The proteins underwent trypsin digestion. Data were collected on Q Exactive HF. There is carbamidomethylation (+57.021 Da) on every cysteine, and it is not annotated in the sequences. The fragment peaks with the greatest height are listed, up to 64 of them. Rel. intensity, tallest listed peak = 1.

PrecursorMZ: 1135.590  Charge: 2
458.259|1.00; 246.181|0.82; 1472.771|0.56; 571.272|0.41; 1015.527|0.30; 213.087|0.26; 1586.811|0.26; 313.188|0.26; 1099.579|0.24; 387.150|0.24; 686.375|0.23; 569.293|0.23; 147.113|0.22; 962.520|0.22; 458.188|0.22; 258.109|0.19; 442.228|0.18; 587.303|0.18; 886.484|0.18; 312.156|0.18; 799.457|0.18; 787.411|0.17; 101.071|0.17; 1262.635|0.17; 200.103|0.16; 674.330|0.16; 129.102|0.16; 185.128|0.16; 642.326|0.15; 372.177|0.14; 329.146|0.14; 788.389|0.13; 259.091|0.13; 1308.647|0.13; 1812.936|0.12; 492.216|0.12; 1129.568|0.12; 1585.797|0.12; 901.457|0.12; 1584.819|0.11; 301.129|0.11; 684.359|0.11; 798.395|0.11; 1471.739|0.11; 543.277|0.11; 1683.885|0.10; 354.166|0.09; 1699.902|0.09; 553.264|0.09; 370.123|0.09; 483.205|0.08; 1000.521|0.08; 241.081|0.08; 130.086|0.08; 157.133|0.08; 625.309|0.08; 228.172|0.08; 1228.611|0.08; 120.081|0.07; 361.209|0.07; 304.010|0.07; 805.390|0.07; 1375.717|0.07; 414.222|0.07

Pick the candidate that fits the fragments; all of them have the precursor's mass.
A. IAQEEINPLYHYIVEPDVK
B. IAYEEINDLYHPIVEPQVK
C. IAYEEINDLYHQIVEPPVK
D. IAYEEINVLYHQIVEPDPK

A

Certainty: 99%
Peak labels: 147.11 (y1) | 246.18 (y2) | 361.21 (y3) | 458.26 (y4) | 587.30 (y5) | 686.38 (y6) | 799.46 (y7) | 962.52 (y8) | 1099.58 (y9) | 1262.64 (y10) | 1375.72 (y11) | 1472.77 (y12) | 1586.81 (y13) | 1699.90 (y14) | 185.13 (b2) | 313.19 (b3) | 442.23 (b4) | 571.27 (b5) | 684.36 (b6) | 798.40 (b7) | 1308.65 (b11) | 1471.74 (b12) | 1584.82 (b13) | 1683.89 (b14) | 1812.94 (b15) | 129.10 (y1-H2O) | 130.09 (y1-NH3) | 228.17 (y2-H2O) | 569.29 (y5-H2O) | 553.26 (b5-H2O) | 157.13 (a2) | 543.28 (a5) | 200.10 (internal-AQ) | 213.09 (internal-PD) | 241.08 (internal-EE-H2O) | 258.11 (internal-QE) | 259.09 (internal-EE) | 301.13 (internal-YH) | 312.16 (internal-PDV) | 329.15 (internal-AQE) | 354.17 (internal-EEI-H2O) | 372.18 (internal-EEI) | 387.15 (internal-QEE) | 458.19 (internal-AQEE) | 674.33 (internal-PLYHY) | 787.41 (internal-PLYHYI) | 101.07 (immonium Q)